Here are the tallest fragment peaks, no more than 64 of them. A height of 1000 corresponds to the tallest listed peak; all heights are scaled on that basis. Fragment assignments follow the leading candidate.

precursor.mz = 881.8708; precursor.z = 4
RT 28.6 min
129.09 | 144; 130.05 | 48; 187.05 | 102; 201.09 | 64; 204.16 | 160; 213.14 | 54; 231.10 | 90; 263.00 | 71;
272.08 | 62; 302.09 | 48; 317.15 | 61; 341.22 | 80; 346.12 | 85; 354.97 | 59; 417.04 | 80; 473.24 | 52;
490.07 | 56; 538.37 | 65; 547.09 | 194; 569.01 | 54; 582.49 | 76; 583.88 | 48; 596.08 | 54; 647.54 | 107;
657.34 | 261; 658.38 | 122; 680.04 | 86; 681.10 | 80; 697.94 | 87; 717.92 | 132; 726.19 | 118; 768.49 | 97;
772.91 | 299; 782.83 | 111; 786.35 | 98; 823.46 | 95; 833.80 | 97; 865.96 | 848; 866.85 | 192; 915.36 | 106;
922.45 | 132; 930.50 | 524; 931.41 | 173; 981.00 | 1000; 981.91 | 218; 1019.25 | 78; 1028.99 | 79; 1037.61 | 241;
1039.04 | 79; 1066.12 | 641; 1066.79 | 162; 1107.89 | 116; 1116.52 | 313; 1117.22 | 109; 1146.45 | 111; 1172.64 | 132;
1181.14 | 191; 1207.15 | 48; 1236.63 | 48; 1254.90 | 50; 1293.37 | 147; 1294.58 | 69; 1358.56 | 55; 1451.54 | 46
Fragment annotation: 204.16 is y2, 657.34 is y6, 786.35 is y7, 1172.64 is y10, 1358.56 is y12, 680.04 is y12(2+), 772.91 is y14(2+), 865.96 is y16(2+), 930.50 is y17(2+), 981.00 is y18(2+), 1037.61 is y19(2+), 1066.12 is y20(2+), 1116.52 is y21(2+), 1181.14 is y22(2+), 263.00 is b2, 547.09 is b10(2+), 1293.37 is b12, 647.54 is b12(2+), 697.94 is b13(2+), 1451.54 is b14, 726.19 is b14(2+), 782.83 is b15(2+), 833.80 is b16(2+), 1019.25 is b20(2+), 129.09 is y1-18, 768.49 is y7-18, 1146.45 is b11-18, 187.05 is y2-17 or b3-18(2+), 658.38 is y6 M+1
Interpretation: DM[+15.9949]KGGQDDDDAETGLTEGEGEGEEEKEPENLGK
Confidence: high
Elemental formula: C139H218N38O67S
Monoisotopic mass: 3523.4540 Da
Mass error: +0.0 ppm
Explained intensity: 68%
Backbone bonds with an ion: 16 of 32
Observed mass: 3523.454 Da

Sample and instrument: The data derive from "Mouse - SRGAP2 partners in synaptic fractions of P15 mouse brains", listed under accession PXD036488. This one is from Mus musculus. Sample details: strain: Swiss; material: brain synaptic membrane fraction; time: postnatal day 15; extract: co-immunoprecipitation, on-bead tryptic digest. Peptides were produced with trypsin as the protease. Setup: Orbitrap Fusion, HCD. The fragment scans are low resolution (about ±0.5 m/z).